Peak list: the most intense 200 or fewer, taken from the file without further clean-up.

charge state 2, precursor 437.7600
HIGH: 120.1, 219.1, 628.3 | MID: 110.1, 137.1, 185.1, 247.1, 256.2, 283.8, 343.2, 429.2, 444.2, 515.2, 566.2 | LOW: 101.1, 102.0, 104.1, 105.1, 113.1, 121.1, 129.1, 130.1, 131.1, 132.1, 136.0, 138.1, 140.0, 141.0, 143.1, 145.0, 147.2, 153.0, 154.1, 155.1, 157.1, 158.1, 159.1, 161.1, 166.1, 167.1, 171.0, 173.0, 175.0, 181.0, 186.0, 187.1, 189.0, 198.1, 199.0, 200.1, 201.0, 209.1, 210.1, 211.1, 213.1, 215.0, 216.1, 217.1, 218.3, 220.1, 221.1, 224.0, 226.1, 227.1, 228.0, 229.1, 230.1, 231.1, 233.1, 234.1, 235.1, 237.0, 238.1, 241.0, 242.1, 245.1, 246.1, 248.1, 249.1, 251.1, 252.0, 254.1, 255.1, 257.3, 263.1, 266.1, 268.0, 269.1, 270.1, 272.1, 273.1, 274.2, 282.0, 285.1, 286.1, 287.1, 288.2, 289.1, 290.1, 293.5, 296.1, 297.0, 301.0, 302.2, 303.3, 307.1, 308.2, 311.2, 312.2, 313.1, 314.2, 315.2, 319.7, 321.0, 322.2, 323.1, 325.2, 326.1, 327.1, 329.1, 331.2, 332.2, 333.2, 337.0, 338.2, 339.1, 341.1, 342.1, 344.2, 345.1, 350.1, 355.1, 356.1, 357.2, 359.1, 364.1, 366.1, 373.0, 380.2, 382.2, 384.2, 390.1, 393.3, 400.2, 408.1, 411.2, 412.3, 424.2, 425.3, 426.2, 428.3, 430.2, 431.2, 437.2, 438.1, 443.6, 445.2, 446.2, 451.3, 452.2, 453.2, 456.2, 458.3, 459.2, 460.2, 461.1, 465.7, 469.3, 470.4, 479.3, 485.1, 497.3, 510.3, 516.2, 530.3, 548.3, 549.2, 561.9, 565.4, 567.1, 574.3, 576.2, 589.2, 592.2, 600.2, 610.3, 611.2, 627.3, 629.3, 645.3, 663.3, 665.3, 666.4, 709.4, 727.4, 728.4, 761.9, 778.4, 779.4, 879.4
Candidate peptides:
  FVIATSTK(+8)	99%
Modifications: a heavy SILAC label on K8
Monoisotopic mass: 873.5051 Da
Precursor mass error: +0.4 ppm
Share of listed intensity explained: 30%
Backbone bonds with an ion: 7 of 7
Protein match: Large ribosomal subunit protein eL6 (RPL6, Q02878)
Position in protein: 193-200
Residues whose order the peaks leave open: none
Interpreted peaks: 219.1 is a2; 628.3 is y6; 343.2 is y3; 444.2 is y4; 515.2 is y5; 137.1 is y1-H2O; 256.2 is y2; 247.1 is b2; 155.1 is y1; 629.3 is y6 isotope; 238.1 is y2-H2O; 497.3 is y5-H2O; 516.2 is y5 isotope; 325.2 is y3-H2O; 332.2 is a3; 727.4 is y7; 426.2 is y4-H2O; 445.2 is y4 isotope; 342.1 is b3-H2O; 728.4 is y7 isotope

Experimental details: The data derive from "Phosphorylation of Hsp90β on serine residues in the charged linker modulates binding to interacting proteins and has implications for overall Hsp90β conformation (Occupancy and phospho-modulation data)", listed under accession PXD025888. The sample analysed here came from Homo sapiens. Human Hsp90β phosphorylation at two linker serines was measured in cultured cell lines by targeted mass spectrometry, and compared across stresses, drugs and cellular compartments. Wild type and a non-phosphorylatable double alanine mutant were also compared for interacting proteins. Data acquired on Orbitrap Fusion. Expect fragment mass errors of up to 0.5 m/z.